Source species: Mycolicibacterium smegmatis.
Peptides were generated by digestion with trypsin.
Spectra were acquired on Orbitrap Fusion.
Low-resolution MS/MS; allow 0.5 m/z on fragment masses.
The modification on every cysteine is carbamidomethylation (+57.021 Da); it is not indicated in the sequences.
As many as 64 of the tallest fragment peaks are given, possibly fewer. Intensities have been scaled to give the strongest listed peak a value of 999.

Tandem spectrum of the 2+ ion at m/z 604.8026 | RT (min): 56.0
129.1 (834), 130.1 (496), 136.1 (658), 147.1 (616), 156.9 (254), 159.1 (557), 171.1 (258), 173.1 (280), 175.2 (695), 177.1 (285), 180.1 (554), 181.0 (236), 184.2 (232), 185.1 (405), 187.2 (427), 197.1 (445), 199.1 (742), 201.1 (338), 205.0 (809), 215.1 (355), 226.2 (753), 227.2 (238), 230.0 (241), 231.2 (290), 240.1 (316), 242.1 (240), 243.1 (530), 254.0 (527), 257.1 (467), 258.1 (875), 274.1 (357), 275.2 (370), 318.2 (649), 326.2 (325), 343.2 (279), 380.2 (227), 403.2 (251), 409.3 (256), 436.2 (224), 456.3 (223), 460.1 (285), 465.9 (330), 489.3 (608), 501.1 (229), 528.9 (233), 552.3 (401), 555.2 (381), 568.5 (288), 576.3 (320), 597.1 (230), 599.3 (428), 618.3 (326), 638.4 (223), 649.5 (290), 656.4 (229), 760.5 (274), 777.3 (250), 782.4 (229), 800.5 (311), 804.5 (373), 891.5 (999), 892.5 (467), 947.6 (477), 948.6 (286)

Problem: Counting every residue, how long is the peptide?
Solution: Number of residues: 10.

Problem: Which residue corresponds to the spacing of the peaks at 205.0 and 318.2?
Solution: Spacing 113.2 -> leucine or isoleucine (L/I), residue mass 113.1.

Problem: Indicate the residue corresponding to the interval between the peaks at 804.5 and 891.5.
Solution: The gap equals 87.0 and corresponds to serine (S), which has a residue mass of 87.0.

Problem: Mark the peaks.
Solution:
147.1: y1
275.2: y2
489.3: y4
618.3: y5
804.5: y6
403.2: y6^2
891.5: y7
205.0: b2
318.2: b3
129.1: y1-H2O
177.1: a2
159.1: imm W
892.5: y7+i

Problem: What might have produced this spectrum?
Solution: {"M[+15.9949]GLSWETLQK": 0.99}

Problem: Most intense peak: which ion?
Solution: The peak at m/z 891.5 is assigned to y7, which represents the last 7 residues (SWETLQK), charge 1+.

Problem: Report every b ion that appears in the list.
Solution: b2 and b3.

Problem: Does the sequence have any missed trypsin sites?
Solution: The peptide contains none.